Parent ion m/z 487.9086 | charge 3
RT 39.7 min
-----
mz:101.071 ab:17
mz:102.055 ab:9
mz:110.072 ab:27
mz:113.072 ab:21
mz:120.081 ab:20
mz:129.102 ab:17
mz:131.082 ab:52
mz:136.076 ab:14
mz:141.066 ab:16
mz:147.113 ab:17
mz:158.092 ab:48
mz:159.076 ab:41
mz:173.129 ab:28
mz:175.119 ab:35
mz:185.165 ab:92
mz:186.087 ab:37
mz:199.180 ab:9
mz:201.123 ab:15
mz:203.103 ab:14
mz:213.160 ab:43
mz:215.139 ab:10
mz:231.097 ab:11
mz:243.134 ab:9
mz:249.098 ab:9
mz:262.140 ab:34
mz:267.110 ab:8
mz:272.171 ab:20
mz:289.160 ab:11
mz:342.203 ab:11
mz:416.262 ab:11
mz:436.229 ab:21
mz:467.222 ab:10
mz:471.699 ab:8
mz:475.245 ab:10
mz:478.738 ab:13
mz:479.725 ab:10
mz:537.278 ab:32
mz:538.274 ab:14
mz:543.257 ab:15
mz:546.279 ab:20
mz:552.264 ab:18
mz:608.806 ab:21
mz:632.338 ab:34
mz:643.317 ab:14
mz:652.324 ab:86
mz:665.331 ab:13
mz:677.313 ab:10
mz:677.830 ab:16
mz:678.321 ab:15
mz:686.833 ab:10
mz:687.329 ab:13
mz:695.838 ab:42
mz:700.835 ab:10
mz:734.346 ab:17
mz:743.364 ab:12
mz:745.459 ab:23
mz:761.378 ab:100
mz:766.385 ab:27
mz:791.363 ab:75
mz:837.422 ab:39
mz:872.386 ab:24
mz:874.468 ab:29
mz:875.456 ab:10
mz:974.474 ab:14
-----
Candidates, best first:
1) ASSIEHATQTFNR (firm, 99%)
Elemental formula: C61H96N20O22
Calculated mass: 1460.7008 Da
Share of listed intensity explained: 50%
Bonds covered: 12 of 12
Source protein: FAD dependent oxidoreductase (WBGene00304846, A0A8R1Z4D7)
Protein's organism: Pristionchus pacificus
Order not fixed by the main ion series: none
Ion assignments:
- 175.119: y_1
- 289.160: y_2
- 436.229: y_3
- 537.278: y_4
- 665.331: y_5
- 766.385: y_6
- 837.422: y_7
- 974.474: y_8
- 552.264: y_9++
- 608.806: y_10++
- 652.324: y_11++
- 695.838: y_12++
- 159.076: b_2
- 158.092: y_1-NH3
- 478.738: y_8-H2O++
- 543.257: y_9-H2O++
- 643.317: y_11-H2O++
- 686.833: y_12-H2O++
- 687.329: y_12-NH3++
- 141.066: b_2-H2O
- 678.321: b_7-H2O
- 131.082: a_2
- 173.129: int. SI-CO
- 201.123: int. SI
- 215.139: int. IE-CO
- 243.134: int. IE
- 249.098: int. EH-H2O
- 267.110: int. EH
- 467.222: int. SIEH
- 101.071: immonium Q
- 102.055: immonium E
- 110.072: immonium H
- 120.081: immonium F

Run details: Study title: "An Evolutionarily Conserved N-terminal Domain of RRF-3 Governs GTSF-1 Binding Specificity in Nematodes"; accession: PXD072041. The study's record names Caenorhabditis briggsae and Pristionchus pacificus. Experimental condition: material: whole animals (gravid adults); genotype: wild type; treatment: IgG control (rabbit IgG); time: adult; extract: immunoprecipitation. The digest was prepared with trypsin. Run on Q Exactive Plus, fragmented with HCD.